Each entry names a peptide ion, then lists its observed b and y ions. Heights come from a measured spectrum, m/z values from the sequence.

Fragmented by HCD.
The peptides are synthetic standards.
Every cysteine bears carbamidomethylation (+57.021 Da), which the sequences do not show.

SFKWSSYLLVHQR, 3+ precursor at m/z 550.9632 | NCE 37
175.119  33 y1, 220.622  27 y3++, 235.108  6 b2, 270.156  15 y4++, 303.178  29 y2, 326.698  6 y5++, 363.203  4 b3, 383.240  3 y6++, 440.236  93 y3, 464.772  4 y7++,
508.288  4 y8++, 539.305  100 y4, 549.282  8 b4, 551.804  10 y9++, 636.314  10 b5, 644.844  3 y10++, 652.389  84 y5, 708.891  2 y11++, 723.346  7 b6, 765.473  33 y6,
886.409  10 b7, 928.536  11 y7, 999.493  4 b8, 1015.568  14 y8, 1102.600  20 y9, 1112.578  2 b9, 1288.680  5 y10

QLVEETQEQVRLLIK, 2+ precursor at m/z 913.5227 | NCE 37
147.113  54 y1, 242.150  100 b2, 260.197  36 y2, 341.218  47 b3, 373.281  7 y3, 486.365  6 y4, 642.466  29 y5, 741.535  27 y6, 869.593  36 y7, 998.636  52 y8,
1085.511  8 b9, 1126.694  49 y9, 1227.742  88 y10, 1356.785  56 y11, 1485.827  63 y12, 1584.896  41 y13

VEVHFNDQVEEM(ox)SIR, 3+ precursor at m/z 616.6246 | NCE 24
175.119  9 y1, 229.118  13 b2, 261.639  2 y4++, 288.203  4 y2, 326.160  4 y5++, 375.235  13 y3, 390.681  8 y6++, 421.196  13 b7++, 440.216  11 y7++, 465.246  4 b4,
485.225  48 b8++, 504.245  2 y8++, 522.270  17 y4, 534.759  11 b9++, 599.280  6 b10++, 612.314  3 b5, 651.313  44 y5, 663.802  2 b11++, 726.357  5 b6, 760.844  2 y12++,
780.356  100 y6, 810.378  6 y13++, 841.384  13 b7, 874.899  3 y14++, 879.424  25 y7, 969.442  58 b8, 1068.511  14 b9, 1197.553  3 b10

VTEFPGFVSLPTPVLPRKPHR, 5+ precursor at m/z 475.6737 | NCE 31
175.119  8 y1, 201.123  8 b2, 330.166  3 b3, 367.233  19 y9+++, 395.743  4 y6++, 400.916  1 y10+++, 433.267  13 y11+++, 452.285  6 y7++, 477.234  7 b4, 501.820  7 y8++,
537.326  1 y4, 550.346  100 y9++, 600.870  13 y10++, 631.309  8 b6, 649.396  54 y11++, 705.938  2 y12++, 749.454  6 y13++, 778.377  8 b7, 790.479  1 y6

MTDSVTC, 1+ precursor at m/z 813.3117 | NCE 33
179.048  35 y1, 233.095  41 b2, 280.096  100 y2, 348.122  31 b3, 379.165  5 y3, 435.154  38 b4, 534.223  5 b5, 635.271  6 b6

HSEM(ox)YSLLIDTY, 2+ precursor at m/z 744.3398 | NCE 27
182.081  23 y1, 225.098  3 b2, 283.129  42 y2, 354.141  2 b3, 376.139  4 b6++, 398.156  12 y3, 432.681  11 b7++, 489.223  26 b8++, 501.176  4 b4, 511.240  5 y4,
545.766  6 b9++, 624.324  3 y5, 653.803  12 b11++, 664.240  8 b5, 751.272  13 b6, 864.356  69 b7, 977.440  100 b8, 1090.524  52 b9, 1205.551  30 b10, 1306.598  3 b11